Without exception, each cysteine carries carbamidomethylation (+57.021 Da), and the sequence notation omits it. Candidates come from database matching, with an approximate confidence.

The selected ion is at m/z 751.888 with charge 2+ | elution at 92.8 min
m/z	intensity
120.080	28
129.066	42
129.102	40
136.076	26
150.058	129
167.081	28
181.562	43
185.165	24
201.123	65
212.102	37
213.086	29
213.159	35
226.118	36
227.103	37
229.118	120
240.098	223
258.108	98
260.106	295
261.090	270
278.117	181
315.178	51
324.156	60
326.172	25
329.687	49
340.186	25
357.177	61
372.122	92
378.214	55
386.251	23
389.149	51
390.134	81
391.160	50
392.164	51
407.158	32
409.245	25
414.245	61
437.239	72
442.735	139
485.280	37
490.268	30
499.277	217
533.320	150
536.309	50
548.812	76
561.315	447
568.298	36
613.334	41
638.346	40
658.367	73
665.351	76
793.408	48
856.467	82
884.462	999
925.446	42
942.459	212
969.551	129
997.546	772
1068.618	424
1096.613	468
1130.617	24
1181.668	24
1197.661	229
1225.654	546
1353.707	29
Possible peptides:
- ASRVFPPEIVEQM [99%]
Intensity explained: 91%
Bond coverage: 10 of 12
Protein: Vesicle-fusing ATPase (NSF, P46459)
Precursor neutral mass: 1501.761 Da
Termini: one end was not made by the enzyme
Residues whose order the peaks leave open: A1-R3
Assigned peaks: 884.462 [b8+] | 997.546 [b9+] | 1225.654 [b11+] | 1096.613 [b10+] | 561.315 [b5+] | 1068.618 [a10+] | 260.106 [y2-H2O+] | 261.090 [y2-NH3+] | 1197.661 [a11+] | 240.098 [EQ-H2O internal] | 499.277 [b9++] | 942.459 [y8+] | 278.117 [y2+] | 533.320 [a5+] | 442.735 [b8++] | 969.551 [a9+] | 150.058 [y1+] | 229.118 [VE internal] | 258.108 [EQ internal] | 856.467 [a8+] | 390.134 [y3-NH3+] | 665.351 [PPEIVE internal] | 548.812 [b10++] | 658.367 [b6+] | 437.239 [PPEI internal] | 201.123 [VE-CO internal] | 357.177 [VEQ internal] | 414.245 [b4+] | 324.156 [PPE internal] | 378.214 [b7++] | 389.149 [y3-H2O+] | 315.178 [b3+] | 536.309 [PPEIV internal] | 329.687 [b6++] | 613.334 [b11++] | 227.103 [PE internal] | 568.298 [PEIVE internal] | 213.159 [IV internal] | 407.158 [y3+] | 490.268 [b9-H2O++] | 1353.707 [b12+] | 120.080 [imm F] | 340.186 [PEI internal] | 185.165 [IV-CO internal] | 386.251 [a4+]

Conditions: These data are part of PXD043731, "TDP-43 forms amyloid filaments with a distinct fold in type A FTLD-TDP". The specimen is from Homo sapiens. Digestion of the proteins employed chymotrypsin. The measurements used Orbitrap Eclipse as the mass spectrometer and HCD for fragmentation.